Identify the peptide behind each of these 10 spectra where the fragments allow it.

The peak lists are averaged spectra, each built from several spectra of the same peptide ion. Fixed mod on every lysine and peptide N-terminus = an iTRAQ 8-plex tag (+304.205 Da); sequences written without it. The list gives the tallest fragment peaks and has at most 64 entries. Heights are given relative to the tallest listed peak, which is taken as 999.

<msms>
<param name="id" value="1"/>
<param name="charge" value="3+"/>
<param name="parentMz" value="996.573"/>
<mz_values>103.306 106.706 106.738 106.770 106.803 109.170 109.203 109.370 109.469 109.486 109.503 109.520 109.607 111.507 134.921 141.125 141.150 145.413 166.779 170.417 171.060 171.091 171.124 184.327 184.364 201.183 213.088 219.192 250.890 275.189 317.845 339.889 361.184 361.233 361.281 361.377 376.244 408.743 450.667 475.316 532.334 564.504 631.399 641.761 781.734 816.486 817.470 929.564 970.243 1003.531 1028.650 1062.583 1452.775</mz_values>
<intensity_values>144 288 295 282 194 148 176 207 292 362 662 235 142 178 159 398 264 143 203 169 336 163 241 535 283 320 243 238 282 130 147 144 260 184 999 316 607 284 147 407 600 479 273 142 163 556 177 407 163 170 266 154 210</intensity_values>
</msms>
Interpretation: AVGVQGLVVPDVPLEETEMLRK - 90%
Order not fixed by the main ion series: Q5-G6, V9-P13, L14-K22
Fragment matches: 376.244 is b1+, 475.316 is b2+, 532.334 is b3+, 631.399 is b4+, 816.486 is b6+, 929.564 is b7+, 1028.650 is b8+, 1452.775 is y9+

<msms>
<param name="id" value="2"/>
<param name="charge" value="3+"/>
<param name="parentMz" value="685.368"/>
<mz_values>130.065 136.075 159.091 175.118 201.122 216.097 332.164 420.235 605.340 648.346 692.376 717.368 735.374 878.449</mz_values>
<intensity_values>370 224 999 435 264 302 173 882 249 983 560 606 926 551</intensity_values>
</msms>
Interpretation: DLDSISQLWSLMVSR - 99%
Order not fixed by the main ion series: L2-D3, I5-L8, L11-S14
Fragment matches: 159.091 is imm W, 175.118 is y1+, 201.122 is SI internal, 216.097 is SQ internal, 332.164 is SLM internal, 420.235 is b1+, 605.340 is y5+, 648.346 is b3+, 692.376 is y6+, 717.368 is b4-H2O+, 735.374 is b4+, 878.449 is y7+

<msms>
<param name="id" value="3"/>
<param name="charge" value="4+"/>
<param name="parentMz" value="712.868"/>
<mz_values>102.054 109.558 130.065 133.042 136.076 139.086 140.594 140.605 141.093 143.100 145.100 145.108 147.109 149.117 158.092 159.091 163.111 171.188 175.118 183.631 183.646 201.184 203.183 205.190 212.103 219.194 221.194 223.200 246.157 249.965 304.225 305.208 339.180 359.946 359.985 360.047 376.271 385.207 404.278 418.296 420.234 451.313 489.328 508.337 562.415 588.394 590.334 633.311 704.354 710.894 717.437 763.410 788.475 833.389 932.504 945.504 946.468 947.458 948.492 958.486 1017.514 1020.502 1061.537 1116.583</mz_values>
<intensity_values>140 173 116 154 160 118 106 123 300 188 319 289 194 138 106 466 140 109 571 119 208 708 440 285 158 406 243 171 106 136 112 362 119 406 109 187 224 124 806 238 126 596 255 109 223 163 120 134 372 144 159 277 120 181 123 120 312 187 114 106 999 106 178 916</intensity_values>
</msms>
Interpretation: DLGINDEVM[Oxidation]LLSDGNGEFTGK - 90%
Order not fixed by the main ion series: L2-G3, I4-D6, V8-F18
Fragment matches: 102.054 is imm E, 246.157 is y2-NH3++, 305.208 is y3++, 420.234 is b1+, 451.313 is y1+, 508.337 is y2+, 590.334 is b3+, 932.504 is b6+, 1061.537 is b7+

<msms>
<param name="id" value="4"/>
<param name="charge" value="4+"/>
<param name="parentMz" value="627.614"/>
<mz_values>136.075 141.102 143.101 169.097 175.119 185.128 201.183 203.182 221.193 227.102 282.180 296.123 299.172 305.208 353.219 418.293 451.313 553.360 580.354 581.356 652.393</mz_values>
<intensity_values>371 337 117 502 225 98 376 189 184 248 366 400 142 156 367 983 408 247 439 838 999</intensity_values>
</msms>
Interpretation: LYAPESAPALALNAQIEK - 90%
Order not fixed by the main ion series: P4-I16
Fragment matches: 136.075 is imm Y, 141.102 is AP-CO internal, 169.097 is AP internal, 185.128 is AL internal, 227.102 is PE internal, 282.180 is PAL internal, 299.172 is ALN internal, 305.208 is intact tag, 353.219 is APAL internal, 418.293 is b1+, 451.313 is y1+, 553.360 is a2+, 580.354 is y2+, 581.356 is b2+, 652.393 is b3+

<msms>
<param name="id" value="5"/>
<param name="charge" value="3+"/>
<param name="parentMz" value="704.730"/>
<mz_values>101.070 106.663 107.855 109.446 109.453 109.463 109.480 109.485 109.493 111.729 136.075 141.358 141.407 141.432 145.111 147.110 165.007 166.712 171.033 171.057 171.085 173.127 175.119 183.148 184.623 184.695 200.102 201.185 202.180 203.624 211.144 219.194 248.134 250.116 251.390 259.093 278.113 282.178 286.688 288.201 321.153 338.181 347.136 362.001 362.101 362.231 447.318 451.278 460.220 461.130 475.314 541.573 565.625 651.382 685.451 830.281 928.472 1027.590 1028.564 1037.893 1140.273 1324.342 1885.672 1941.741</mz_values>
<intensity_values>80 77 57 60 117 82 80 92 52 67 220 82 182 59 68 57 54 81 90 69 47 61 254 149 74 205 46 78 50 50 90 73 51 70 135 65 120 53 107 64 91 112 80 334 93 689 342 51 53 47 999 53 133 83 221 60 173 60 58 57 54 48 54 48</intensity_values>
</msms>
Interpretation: GIPLASNQVNYSLIYR - 99%
Order not fixed by the main ion series: P3-L4, A5-Q8, N10-Y11, S12-L13
Fragment matches: 101.070 is imm Q, 136.075 is imm Y, 175.119 is y1+, 183.148 is IP-CO internal, 211.144 is IP internal, 250.116 is NY-CO internal, 278.113 is NY internal, 282.178 is PLA internal, 321.153 is y2-NH3+, 338.181 is y2+, 362.231 is b1+, 447.318 is a2+, 451.278 is y3+, 475.314 is b2+, 651.382 is y5+, 685.451 is b4+, 928.472 is y7+, 1027.590 is y8+

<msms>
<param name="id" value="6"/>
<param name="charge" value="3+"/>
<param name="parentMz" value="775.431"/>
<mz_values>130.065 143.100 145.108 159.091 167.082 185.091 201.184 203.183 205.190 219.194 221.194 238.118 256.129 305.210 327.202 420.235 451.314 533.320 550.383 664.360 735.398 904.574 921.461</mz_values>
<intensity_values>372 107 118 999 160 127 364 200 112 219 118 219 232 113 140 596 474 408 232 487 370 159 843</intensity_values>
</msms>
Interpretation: DLMAADWAELPSAVVK - 99%
Order not fixed by the main ion series: A5-D6, W7-L10, P11-V14
Fragment matches: 159.091 is imm W, 167.082 is PS-H2O internal, 185.091 is PS internal, 238.118 is PSA-H2O internal, 256.129 is PSA internal, 305.210 is intact tag, 420.235 is b1+, 451.314 is y1+, 533.320 is b2+, 550.383 is y2+, 664.360 is b3+, 735.398 is b4+, 904.574 is y6+, 921.461 is b6+

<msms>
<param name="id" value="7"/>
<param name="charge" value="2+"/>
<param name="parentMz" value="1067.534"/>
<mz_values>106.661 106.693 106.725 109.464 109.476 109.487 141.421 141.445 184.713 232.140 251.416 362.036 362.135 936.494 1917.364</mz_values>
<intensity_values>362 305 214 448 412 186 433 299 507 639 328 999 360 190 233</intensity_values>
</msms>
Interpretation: SSLSAEGFDVVYDIN[Deamidated]GR - 60%
Fragment matches: 232.140 is y2+, 936.494 is b7+

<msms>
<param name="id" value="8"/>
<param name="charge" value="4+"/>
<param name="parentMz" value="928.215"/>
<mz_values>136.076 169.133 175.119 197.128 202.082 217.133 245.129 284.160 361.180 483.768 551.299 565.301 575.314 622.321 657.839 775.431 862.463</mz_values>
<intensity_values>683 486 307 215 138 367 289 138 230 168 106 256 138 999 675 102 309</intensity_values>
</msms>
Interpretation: YRPSSAYNAPFYTTN[Deamidated]GGAPVSNNISSLTIGER - 70% / YRPSSAYNAPFYTTNGGAPVSN[Deamidated]NISSLTIGER - 10% / YRPSSAYNAPFYTTNGGAPVSNN[Deamidated]ISSLTIGER - 10%
Fragment matches, assuming the first: 136.076 is imm Y, 169.133 is PV-CO internal, 175.119 is y1+, 197.128 is PV internal, 202.082 is SN internal, 217.133 is PF-CO internal, 245.129 is PF internal, 284.160 is PVS internal, 361.180 is y3+, 483.768 is b6++, 565.301 is b7++, 575.314 is y5+, 622.321 is b8++, 657.839 is b9++, 775.431 is y7+, 862.463 is y8+

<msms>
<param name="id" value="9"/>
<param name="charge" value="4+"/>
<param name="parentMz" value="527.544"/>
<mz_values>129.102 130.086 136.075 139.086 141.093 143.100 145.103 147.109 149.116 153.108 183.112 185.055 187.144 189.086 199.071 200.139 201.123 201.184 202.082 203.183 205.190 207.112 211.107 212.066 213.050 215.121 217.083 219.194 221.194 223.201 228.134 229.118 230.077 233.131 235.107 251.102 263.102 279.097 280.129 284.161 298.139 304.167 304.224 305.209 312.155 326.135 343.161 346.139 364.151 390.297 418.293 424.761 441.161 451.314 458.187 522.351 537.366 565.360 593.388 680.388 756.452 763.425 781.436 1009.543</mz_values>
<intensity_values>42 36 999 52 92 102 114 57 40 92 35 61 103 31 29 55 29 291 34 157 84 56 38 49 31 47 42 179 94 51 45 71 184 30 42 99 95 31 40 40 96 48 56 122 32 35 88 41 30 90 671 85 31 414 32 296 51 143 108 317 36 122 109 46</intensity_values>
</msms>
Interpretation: LFDTIDNLDYAAK - 99%
Order not fixed by the main ion series: I5-D6, N7-D9
Fragment matches: 136.075 is imm Y, 189.086 is DT-CO internal, 199.071 is DT-H2O internal, 200.139 is NL-CO internal, 201.123 is ID-CO internal, 202.082 is DN-CO internal, 207.112 is YA-CO internal, 217.083 is DT internal, 228.134 is NL internal, 229.118 is ID internal, 230.077 is DN internal, 235.107 is YA internal, 251.102 is DY-CO internal, 263.102 is FD internal, 279.097 is DY internal, 305.209 is intact tag, 343.161 is IDN internal, 346.139 is FDT-H2O internal, 364.151 is FDT internal, 390.297 is a1+, 418.293 is b1+, 451.314 is y1+, 458.187 is DNLD internal, 522.351 is y2+, 537.366 is a2+, 565.360 is b2+, 593.388 is y3+, 680.388 is b3+, 756.452 is y4+, 763.425 is b4-H2O+, 781.436 is b4+, 1009.543 is b6+

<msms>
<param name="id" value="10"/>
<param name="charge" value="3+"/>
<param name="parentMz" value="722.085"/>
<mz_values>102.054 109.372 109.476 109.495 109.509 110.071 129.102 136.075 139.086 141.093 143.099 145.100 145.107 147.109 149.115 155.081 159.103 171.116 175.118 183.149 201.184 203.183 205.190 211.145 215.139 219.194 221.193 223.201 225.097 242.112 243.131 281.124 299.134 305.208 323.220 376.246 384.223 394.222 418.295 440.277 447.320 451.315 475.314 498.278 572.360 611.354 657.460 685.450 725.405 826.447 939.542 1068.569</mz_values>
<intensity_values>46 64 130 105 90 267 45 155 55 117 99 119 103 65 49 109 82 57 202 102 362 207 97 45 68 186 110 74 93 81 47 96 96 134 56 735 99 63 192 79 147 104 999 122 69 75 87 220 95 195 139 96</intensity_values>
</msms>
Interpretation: AVPIPGSGLQ[Deamidated]LTNISHVR - 99%
Order not fixed by the main ion series: P5-L9, S15-V17
Fragment matches: 110.071 is imm H, 155.081 is PG internal, 175.118 is y1+, 183.149 is PI-CO internal, 211.145 is PI internal, 215.139 is LT internal, 225.097 is SH internal, 242.112 is PGS internal, 243.131 is LQ[Deamidated] internal, 299.134 is PGSG internal, 305.208 is intact tag, 376.246 is b1+, 394.222 is y3-NH3+, 447.320 is a2+, 475.314 is b2+, 498.278 is y4+, 572.360 is b3+, 611.354 is y5+, 657.460 is a4+, 685.450 is b4+, 725.405 is y6+, 826.447 is y7+, 939.542 is y8+, 1068.569 is y9+

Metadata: The sample was taken from Arabidopsis thaliana. MS/MS fragmentation: HCD.